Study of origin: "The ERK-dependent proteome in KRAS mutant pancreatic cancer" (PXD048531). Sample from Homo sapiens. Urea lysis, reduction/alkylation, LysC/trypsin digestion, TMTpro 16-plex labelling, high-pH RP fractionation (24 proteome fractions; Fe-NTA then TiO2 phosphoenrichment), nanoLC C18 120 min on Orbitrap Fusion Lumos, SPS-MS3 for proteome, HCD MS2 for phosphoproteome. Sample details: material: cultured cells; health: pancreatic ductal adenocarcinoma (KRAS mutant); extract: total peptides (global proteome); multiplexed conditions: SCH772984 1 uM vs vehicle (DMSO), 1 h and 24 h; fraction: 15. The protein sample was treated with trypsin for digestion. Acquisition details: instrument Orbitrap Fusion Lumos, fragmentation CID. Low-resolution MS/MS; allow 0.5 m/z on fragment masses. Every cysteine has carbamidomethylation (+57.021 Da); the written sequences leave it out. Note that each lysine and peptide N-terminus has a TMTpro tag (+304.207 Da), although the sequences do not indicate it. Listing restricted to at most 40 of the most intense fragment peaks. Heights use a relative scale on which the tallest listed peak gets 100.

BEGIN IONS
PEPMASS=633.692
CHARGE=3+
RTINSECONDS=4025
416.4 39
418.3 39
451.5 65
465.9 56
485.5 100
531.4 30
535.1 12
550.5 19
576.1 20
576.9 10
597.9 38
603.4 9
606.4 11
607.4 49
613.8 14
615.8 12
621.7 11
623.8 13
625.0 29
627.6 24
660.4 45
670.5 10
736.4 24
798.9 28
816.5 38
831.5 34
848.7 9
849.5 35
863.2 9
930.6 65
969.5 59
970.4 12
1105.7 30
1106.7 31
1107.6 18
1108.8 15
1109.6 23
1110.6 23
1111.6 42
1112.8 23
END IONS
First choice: QLGVEVPEAQQLQR, 90%
Modified residues: only the fixed ones
Formula: C76[13C]7H140N22[15N]2O26
Bond coverage: 6 of 13
Species: Homo sapiens
Stretches of unproven order: Q1-G3, V4-E5, P7-Q11
Explained peaks:
y3: 416.4
y8: 969.5
y8^2: 485.5
y9^2: 535.1
b3: 603.4
b5: 831.5
b6: 930.6
b12^2: 798.9
b13^2: 863.2
y8 M+1: 970.4